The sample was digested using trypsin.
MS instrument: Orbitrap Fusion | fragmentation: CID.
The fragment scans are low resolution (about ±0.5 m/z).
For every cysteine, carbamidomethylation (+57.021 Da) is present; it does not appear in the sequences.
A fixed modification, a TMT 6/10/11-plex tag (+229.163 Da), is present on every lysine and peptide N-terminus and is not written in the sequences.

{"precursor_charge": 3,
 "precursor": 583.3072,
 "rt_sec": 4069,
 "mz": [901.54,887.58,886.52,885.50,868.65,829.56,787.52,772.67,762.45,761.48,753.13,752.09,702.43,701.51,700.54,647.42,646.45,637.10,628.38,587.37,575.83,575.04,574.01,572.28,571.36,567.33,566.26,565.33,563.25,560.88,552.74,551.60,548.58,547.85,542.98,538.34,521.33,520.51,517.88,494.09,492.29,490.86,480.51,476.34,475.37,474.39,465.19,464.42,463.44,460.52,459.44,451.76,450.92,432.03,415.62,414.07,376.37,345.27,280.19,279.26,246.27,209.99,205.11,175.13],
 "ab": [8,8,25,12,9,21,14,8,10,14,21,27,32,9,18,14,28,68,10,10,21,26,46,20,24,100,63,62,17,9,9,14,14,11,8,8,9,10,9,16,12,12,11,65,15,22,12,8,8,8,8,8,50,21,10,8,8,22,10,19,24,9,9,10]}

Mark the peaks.
175.13: y1
246.27: y2
476.34: y4
646.45: y6
761.48: y7
460.52: y9 2+
474.39: b2
587.37: b3
700.54: b4
829.56: b5
450.92: b6 2+
637.10: b10 2+
752.09: b12 2+
787.52: b13 2+
459.44: y4-NH3
542.98: b8-H2O 2+
345.27: y3 or b1
571.36: b9-H2O 2+ or y5-H2O
702.43: y13 2+ or b11 2+
647.42: y6 iso1
701.51: b4 iso1

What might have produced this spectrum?
DEILEASDGIMVAR (99%)